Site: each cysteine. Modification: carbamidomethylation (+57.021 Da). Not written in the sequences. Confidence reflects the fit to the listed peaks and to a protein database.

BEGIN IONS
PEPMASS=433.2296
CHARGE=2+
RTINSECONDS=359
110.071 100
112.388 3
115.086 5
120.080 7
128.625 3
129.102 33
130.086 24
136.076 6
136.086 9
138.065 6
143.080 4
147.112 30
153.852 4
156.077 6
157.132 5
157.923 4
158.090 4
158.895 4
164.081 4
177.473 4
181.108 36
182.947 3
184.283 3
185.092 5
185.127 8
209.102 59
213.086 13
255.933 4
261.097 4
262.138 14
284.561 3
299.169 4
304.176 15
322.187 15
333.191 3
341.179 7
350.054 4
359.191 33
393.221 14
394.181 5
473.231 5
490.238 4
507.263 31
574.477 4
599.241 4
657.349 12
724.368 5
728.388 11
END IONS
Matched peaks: 147.112: y1; 262.138: y2; 359.191: y3; 473.231: y4; 657.349: y6; 728.388: y7; 209.102: b2; 322.187: b3; 393.221: b4; 507.263: b5; 129.102: y1-H2O; 130.086: y1-NH3; 341.179: y3-H2O; 304.176: b3-H2O; 490.238: b5-NH3; 181.108: a2; 157.132: internal AI-CO; 185.092: internal PD-CO; 185.127: internal AI; 213.086: internal PD; 299.169: internal IAN; 110.071: H immonium
Rank 1: HAIANPDK - high
Formula: C37H60N12O12
Share of listed intensity explained: 81%
Bonds covered: 7 of 7
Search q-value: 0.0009
Protein match: Acetyl-coenzyme A synthetase (DASC09_024030, A0AAV5QJX0)
Protein positions: 100-107
Precursor neutral mass: 864.445 Da
Order not shown by the fragments: none

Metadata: This one is from Saccharomycopsis capsularis. The study asks whether the tRNA-Leu(CAG) gene retained in Saccharomycopsis yeasts takes part in translation of CUG codons, which are normally read as serine. This dataset holds proteomics of S. capsularis strain CBS5638 grown vegetatively, with peptide fractions and a whole cell lysate analysed to check whether CUG sites are translated as Ser or Leu. Peptides were produced with trypsin as the protease. MS instrument: Q Exactive | fragmentation: HCD.